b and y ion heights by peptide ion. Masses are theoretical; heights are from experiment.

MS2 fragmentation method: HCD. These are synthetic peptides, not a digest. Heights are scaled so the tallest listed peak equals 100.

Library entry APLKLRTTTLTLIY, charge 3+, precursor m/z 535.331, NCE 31
m/z=169.097 I=12 assignment=b(2) / m/z=182.081 I=100 assignment=y(1)
m/z=282.181 I=5 assignment=b(3) / m/z=295.165 I=10 assignment=y(2)
m/z=410.276 I=2 assignment=b(4) / m/z=491.806 I=3 assignment=b(9)(2+)
m/z=523.360 I=1 assignment=b(5) / m/z=548.348 I=20 assignment=b(10)(2+)
m/z=598.872 I=84 assignment=b(11)(2+) / m/z=655.414 I=63 assignment=b(12)(2+)
m/z=711.956 I=7 assignment=b(13)(2+) / m/z=881.557 I=2 assignment=b(8)
m/z=982.604 I=1 assignment=b(9) / m/z=1095.688 I=4 assignment=b(10)
m/z=1196.736 I=11 assignment=b(11) / m/z=1309.820 I=13 assignment=b(12)

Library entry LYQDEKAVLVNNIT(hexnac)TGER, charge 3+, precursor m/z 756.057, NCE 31
m/z=175.119 I=35 assignment=y(1) / m/z=277.155 I=31 assignment=b(2)
m/z=361.183 I=18 assignment=y(3) / m/z=405.213 I=18 assignment=b(3)
m/z=462.231 I=35 assignment=y(4) / m/z=520.240 I=34 assignment=b(4)
m/z=637.343 I=4 assignment=b(11)(2+) / m/z=649.283 I=33 assignment=b(5)
m/z=694.364 I=6 assignment=b(12)(2+) / m/z=766.358 I=38 assignment=y(5)
m/z=777.378 I=20 assignment=b(6) / m/z=848.415 I=70 assignment=b(7)
m/z=947.483 I=100 assignment=b(8) / m/z=993.485 I=8 assignment=y(7)
m/z=1060.567 I=49 assignment=b(9) / m/z=1107.528 I=9 assignment=y(8)
m/z=1159.636 I=31 assignment=b(10) / m/z=1206.596 I=6 assignment=y(9)

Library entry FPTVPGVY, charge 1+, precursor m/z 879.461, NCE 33
m/z=182.081 I=5 assignment=y(1) / m/z=245.128 I=15 assignment=b(2)
m/z=281.150 I=13 assignment=y(2) / m/z=338.171 I=6 assignment=y(3)
m/z=346.176 I=35 assignment=b(3) / m/z=435.224 I=100 assignment=y(4)
m/z=445.245 I=19 assignment=b(4) / m/z=534.292 I=6 assignment=y(5)
m/z=599.319 I=3 assignment=b(6) / m/z=698.387 I=3 assignment=b(7)
m/z=732.393 I=2 assignment=y(7)

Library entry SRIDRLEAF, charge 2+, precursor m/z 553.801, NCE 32
m/z=166.086 I=100 assignment=y(1) / m/z=237.123 I=38 assignment=y(2)
m/z=244.140 I=12 assignment=b(2) / m/z=314.680 I=25 assignment=b(5)(2+)
m/z=435.743 I=88 assignment=b(7)(2+) / m/z=471.262 I=38 assignment=b(8)(2+)
m/z=472.251 I=50 assignment=b(4) / m/z=635.351 I=38 assignment=y(5)
m/z=750.378 I=25 assignment=y(6) / m/z=863.462 I=50 assignment=y(7)

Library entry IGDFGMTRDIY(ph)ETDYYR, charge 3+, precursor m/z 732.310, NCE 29
m/z=171.113 I=13 assignment=b(2) / m/z=175.119 I=6 assignment=y(1)
m/z=286.140 I=24 assignment=b(3) / m/z=338.182 I=4 assignment=y(2)
m/z=501.246 I=16 assignment=y(3) / m/z=616.273 I=4 assignment=y(4)
m/z=717.320 I=9 assignment=y(5) / m/z=737.306 I=4 assignment=y(10)(2+)
m/z=787.830 I=12 assignment=y(11)(2+) / m/z=846.363 I=4 assignment=y(6)
m/z=853.350 I=11 assignment=y(12)(2+) / m/z=881.861 I=61 assignment=y(13)(2+)
m/z=955.395 I=37 assignment=y(14)(2+) / m/z=993.446 I=9 assignment=b(9)
m/z=1012.908 I=33 assignment=y(15)(2+) / m/z=1041.419 I=100 assignment=y(16)(2+)
m/z=1089.392 I=6 assignment=y(7)

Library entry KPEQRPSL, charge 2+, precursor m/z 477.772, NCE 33
m/z=226.155 I=4 assignment=b(2) / m/z=316.187 I=4 assignment=y(3)
m/z=412.225 I=2 assignment=b(7)(2+) / m/z=413.725 I=29 assignment=y(7)(2+)
m/z=472.288 I=2 assignment=y(4) / m/z=600.346 I=20 assignment=y(5)
m/z=639.357 I=1 assignment=b(5) / m/z=729.389 I=22 assignment=y(6)
m/z=826.442 I=100 assignment=y(7)

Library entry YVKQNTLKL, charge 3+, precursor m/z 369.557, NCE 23
m/z=132.102 I=9 assignment=y(1) / m/z=237.668 I=4 assignment=y(4)(2+)
m/z=260.197 I=21 assignment=y(2) / m/z=263.139 I=12 assignment=b(2)
m/z=367.695 I=2 assignment=b(6)(2+) / m/z=373.281 I=16 assignment=y(3)
m/z=391.234 I=2 assignment=b(3) / m/z=422.766 I=87 assignment=y(7)(2+)
m/z=472.300 I=100 assignment=y(8)(2+) / m/z=474.329 I=11 assignment=y(4)
m/z=488.285 I=2 assignment=b(8)(2+) / m/z=519.293 I=5 assignment=b(4)
m/z=588.372 I=7 assignment=y(5) / m/z=633.336 I=2 assignment=b(5)
m/z=716.430 I=15 assignment=y(6) / m/z=734.383 I=1 assignment=b(6)
m/z=844.525 I=1 assignment=y(7)

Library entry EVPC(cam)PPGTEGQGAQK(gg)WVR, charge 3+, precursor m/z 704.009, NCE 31
m/z=175.119 I=16 assignment=y(1) / m/z=229.118 I=8 assignment=b(2)
m/z=274.187 I=7 assignment=y(2) / m/z=415.735 I=1 assignment=y(5)(2+)
m/z=451.254 I=2 assignment=y(6)(2+) / m/z=460.267 I=13 assignment=y(3)
m/z=479.764 I=2 assignment=y(7)(2+) / m/z=572.305 I=3 assignment=y(9)(2+)
m/z=636.826 I=1 assignment=y(10)(2+) / m/z=687.350 I=1 assignment=y(11)(2+)
m/z=702.405 I=13 assignment=y(4) / m/z=715.860 I=2 assignment=y(12)(2+)
m/z=764.387 I=19 assignment=y(13)(2+) / m/z=812.913 I=100 assignment=y(14)(2+)
m/z=830.463 I=13 assignment=y(5) / m/z=892.928 I=2 assignment=y(15)(2+)
m/z=901.500 I=6 assignment=y(6) / m/z=941.455 I=3 assignment=y(16)(2+)
m/z=958.522 I=18 assignment=y(7) / m/z=1086.580 I=2 assignment=y(8)
m/z=1143.602 I=7 assignment=y(9) / m/z=1272.644 I=2 assignment=y(10)

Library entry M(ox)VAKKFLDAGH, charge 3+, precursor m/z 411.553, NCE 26
m/z=156.077 I=57 assignment=y(1) / m/z=213.098 I=22 assignment=y(2)
m/z=247.111 I=11 assignment=b(2) / m/z=256.627 I=7 assignment=y(5)(2+)
m/z=284.135 I=39 assignment=y(3) / m/z=287.673 I=5 assignment=b(5)(2+)
m/z=318.148 I=8 assignment=b(3) / m/z=330.161 I=6 assignment=y(6)(2+)
m/z=361.207 I=8 assignment=b(6)(2+) / m/z=394.208 I=18 assignment=y(7)(2+)
m/z=399.162 I=83 assignment=y(4) / m/z=458.256 I=19 assignment=y(8)(2+)
m/z=493.775 I=100 assignment=y(9)(2+) / m/z=512.246 I=51 assignment=y(5)
m/z=539.292 I=5 assignment=b(10)(2+) / m/z=543.309 I=22 assignment=y(10)(2+)
m/z=659.315 I=45 assignment=y(6) / m/z=787.410 I=26 assignment=y(7)